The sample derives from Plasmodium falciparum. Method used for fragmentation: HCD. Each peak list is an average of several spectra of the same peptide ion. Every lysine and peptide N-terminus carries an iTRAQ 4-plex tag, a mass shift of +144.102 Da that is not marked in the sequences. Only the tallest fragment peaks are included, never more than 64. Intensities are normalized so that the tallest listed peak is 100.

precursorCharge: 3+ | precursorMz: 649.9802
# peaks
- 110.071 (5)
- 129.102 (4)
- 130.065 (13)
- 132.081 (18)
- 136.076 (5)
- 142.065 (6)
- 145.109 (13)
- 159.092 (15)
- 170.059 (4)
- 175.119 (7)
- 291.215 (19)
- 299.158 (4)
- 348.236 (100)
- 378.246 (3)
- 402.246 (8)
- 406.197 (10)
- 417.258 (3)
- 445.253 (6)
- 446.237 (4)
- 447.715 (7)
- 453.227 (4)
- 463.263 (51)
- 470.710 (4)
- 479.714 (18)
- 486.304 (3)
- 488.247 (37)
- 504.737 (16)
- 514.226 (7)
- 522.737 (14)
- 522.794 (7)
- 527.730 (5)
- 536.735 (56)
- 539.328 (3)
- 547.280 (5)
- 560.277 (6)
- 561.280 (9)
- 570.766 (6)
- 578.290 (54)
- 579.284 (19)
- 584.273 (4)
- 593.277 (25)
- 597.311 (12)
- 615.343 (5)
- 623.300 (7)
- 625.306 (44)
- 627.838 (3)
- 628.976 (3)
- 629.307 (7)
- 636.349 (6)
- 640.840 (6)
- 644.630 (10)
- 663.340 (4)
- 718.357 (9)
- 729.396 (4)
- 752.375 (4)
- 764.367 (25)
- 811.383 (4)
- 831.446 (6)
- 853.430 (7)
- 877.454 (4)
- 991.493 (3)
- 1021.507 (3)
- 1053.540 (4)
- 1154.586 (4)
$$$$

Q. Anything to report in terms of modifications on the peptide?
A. Modified: yes (oxidation on M6).

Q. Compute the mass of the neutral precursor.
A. From (m/z − 1.00728) × 3 we get 1946.919 Da.

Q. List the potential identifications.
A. VEDHWM[+15.9949]NLWDNGK
Conf.: 95%
Could also be: n/a

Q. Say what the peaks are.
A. 348.236 is y2+ | 536.735 is b7++ | 625.306 is b4+ | 488.247 is b3+ | 593.277 is b8++ | 291.215 is y1+ | 479.714 is b6++ | 159.092 is imm. W | 145.109 is tag ion | 597.311 is a4+ | 406.197 is b5++ | 560.277 is y4-NH3+ | 445.253 is y3-NH3+ | 527.730 is b7-H2O++ | 110.071 is imm. H | 811.383 is b5+ | 584.273 is b8-H2O++ | 470.710 is b6-H2O++

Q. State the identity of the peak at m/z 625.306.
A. The ion b4+ accounts for m/z 625.306: the first 4 residues (VEDH), charge 1+.

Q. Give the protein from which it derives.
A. Serine-repeat antigen protein 5 (SERA5, Q9TY95), residues 675 to 687.

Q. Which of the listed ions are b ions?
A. b3, b4, b5, b6, b7 and b8.

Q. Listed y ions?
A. y1 and y2.